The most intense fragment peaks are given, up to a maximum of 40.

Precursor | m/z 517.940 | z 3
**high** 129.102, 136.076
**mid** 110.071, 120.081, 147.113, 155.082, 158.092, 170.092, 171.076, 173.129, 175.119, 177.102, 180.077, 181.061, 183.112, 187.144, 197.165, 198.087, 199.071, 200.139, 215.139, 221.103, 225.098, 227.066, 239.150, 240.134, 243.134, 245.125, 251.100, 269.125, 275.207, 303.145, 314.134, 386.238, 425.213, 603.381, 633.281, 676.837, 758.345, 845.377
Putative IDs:
#1 AKIEDDYNSLQKK, high
Mods: none
Formula: C67H110N18O24
Measured neutral mass: 1550.798 Da
Peaks accounted for: y1-H2O at 129.102, Imm-Y at 136.076, y1 at 147.113, b2-NH3 at 183.112, b2 at 200.139, y2 at 275.207, y3-NH3 at 386.238, y5 at 603.381, y11(2+) at 676.837

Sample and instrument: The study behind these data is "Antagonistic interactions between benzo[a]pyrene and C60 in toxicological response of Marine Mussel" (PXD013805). The sample material stems from Mytilus galloprovincialis. Conditions of this sample: material: digestive gland. Cleaved with trypsin. The data come from LTQ Orbitrap Velos.